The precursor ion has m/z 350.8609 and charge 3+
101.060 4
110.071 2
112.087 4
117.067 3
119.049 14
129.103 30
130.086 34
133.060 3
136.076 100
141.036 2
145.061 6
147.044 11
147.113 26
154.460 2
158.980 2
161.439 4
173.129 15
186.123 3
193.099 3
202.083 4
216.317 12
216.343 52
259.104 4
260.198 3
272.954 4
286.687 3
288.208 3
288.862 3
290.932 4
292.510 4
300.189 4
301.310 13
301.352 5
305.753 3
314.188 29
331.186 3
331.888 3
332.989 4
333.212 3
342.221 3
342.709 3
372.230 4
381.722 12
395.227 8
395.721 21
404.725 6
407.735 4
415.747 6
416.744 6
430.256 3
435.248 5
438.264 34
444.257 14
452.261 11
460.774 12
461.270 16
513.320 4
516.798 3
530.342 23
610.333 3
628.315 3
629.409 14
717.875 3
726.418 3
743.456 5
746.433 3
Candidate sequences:
1) YGSNVNRIK - firm
PTMs: none
Precursor mass error: -0.9 ppm
Matched intensity: 42%
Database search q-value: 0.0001
Residues whose order the peaks leave open: N6-R7
Fragment ions: 147.113 y1 +K; 260.198 y2 +I; 530.342 y4 +NR; 629.409 y5 +V; 743.456 y6 +N; 372.230 y6²⁺; 415.747 y7²⁺ +S; 444.257 y8²⁺ +G; 129.103 y1-H2O; 130.086 y1-NH3; 513.320 y4-NH3; 435.248 y8-H2O²⁺; 193.099 a2; 259.104 internal GSN; 112.087 Imm-R-NH3; 136.076 Imm-Y

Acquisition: The sample is from Mus musculus. Sample conditions: strain: C57BL/10J; extract: SDS lysate, MED FASP LysC and trypsin digest. Protease for the digest: trypsin. MS/MS on Q Exactive HF, fragmentation by HCD.